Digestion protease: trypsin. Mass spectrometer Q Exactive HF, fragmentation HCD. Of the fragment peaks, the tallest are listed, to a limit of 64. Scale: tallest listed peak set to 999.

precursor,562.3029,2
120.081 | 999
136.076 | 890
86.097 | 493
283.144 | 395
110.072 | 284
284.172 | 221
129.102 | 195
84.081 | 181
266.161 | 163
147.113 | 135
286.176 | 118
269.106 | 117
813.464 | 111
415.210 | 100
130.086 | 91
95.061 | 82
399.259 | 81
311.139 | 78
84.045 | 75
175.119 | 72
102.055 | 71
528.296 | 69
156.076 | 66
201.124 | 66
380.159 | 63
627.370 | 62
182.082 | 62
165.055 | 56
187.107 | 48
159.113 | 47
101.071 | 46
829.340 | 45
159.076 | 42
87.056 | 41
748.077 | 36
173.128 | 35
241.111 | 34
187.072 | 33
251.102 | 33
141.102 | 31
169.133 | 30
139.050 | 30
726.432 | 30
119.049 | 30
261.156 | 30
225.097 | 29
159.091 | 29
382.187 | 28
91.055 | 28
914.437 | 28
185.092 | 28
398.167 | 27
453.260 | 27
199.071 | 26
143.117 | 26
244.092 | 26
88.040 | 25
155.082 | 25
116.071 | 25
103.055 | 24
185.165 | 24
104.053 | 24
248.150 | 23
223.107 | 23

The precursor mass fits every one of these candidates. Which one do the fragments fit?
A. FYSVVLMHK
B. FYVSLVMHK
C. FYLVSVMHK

A fits best. Counting the matched b and y ions gives 9 for A, 6 for B and 5 for C.

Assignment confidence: high, 99%
Peak labels:
147.113: y1
284.172: y2
415.210: y3
528.296: y4
627.370: y5
726.432: y6
813.464: y7
311.139: b2
398.167: b3
129.102: y1-H2O
130.086: y1-NH3
266.161: y2-H2O
380.159: b3-H2O
283.144: a2
159.113: internal-SV-CO
187.107: internal-SV
223.107: internal-YS-CO
241.111: internal-MH-CO
251.102: internal-YS
269.106: internal-MH
286.176: internal-SVV
382.187: internal-LMH
399.259: internal-SVVL
84.081: imm(K-NH3)
86.097: imm(L/I)
104.053: imm(M)
110.072: imm(H)
120.081: imm(F)
136.076: imm(Y)